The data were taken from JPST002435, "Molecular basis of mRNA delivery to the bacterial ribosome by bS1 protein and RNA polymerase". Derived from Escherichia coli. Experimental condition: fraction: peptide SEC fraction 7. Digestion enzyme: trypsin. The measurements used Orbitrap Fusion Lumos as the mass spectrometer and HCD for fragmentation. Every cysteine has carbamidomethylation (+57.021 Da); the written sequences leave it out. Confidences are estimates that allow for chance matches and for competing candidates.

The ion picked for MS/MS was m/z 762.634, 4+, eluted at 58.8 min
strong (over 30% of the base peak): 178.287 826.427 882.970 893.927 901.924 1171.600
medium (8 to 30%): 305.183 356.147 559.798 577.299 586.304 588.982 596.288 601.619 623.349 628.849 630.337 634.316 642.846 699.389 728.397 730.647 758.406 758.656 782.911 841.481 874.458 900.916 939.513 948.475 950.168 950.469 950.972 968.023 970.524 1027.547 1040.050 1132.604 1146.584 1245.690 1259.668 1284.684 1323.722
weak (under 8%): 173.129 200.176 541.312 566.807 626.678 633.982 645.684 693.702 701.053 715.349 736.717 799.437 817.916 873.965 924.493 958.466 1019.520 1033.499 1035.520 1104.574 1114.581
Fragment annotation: 305.183 y3, 541.312 y5, 901.924 y16(2+), 601.619 y16(3+), 958.466 y17(2+), 799.437 b7, 1019.520 b9, 1132.604 b10, 566.807 b10(2+), 1245.690 b11, 623.349 b11(2+), 715.349 y13-H2O(2+), 950.469 b17-NH3(2+), 200.176 a2, 950.972 b17-NH3(2+) M+1
Best candidate: VKNELSQYGILPEEW(ox)GGESQFVHVSAK
Certainty: outside chance
Alternative assignments: VKNELSQYGILP(ox)EEWGGESQFVHVSAK - outside chance